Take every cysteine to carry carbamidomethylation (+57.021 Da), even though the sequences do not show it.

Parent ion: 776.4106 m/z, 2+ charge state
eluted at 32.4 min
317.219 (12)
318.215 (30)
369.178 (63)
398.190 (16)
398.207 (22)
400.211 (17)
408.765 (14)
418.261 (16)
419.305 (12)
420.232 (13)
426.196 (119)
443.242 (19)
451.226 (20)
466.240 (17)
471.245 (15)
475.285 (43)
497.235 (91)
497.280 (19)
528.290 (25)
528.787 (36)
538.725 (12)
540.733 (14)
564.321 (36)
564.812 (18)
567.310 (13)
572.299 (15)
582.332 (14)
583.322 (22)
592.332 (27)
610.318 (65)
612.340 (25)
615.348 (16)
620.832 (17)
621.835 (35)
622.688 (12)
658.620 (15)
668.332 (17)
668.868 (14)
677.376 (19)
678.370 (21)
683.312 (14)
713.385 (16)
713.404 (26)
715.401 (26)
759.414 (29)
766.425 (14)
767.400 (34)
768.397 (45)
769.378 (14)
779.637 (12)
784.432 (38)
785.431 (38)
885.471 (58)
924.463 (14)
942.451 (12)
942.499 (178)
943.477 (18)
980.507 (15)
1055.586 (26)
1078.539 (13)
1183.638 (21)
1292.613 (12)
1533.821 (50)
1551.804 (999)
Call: [Gln->pyro-Glu]-QSLGGALGTATHGTGIK
Chance of being right: 99%
Close rivals: none in contention
Elemental formula: C66H110N20O23
Calculated mass: 1550.8053 Da
Explained intensity: 74%
From protein: FAD-linked oxidoreductase (CCNA_01277, A0A0H3C651)
Location: 151-167
Species: Caulobacter vibrioides
Measured neutral mass: 1550.807 Da
Identified fragments: 1551.804 [p], 942.499 [y10], 426.196 [b5], 497.235 [b6], 610.318 [b7], 369.178 [b4], 885.471 [y9], 768.397 [b9], 475.285 [y5], 785.431 [y8 isotope], 784.432 [y8], 767.400 [p-H2O++], 592.332 [y13++], 1055.586 [y11], 528.290 [y11++], 612.340 [y6], 583.322 [y13-H2O++], 1183.638 [y13], 443.242 [y9++], 677.376 [y15++], 620.832 [y14++], 418.261 [y4], 713.385 [y7], 668.868 [y15-NH3++], 766.425 [y8-H2O], 317.219 [y3], 1292.613 [b15]

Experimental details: Organism(s): Caulobacter vibrioides NA1000. Proteins were proteolysed with trypsin. Data were collected on timsTOF Pro.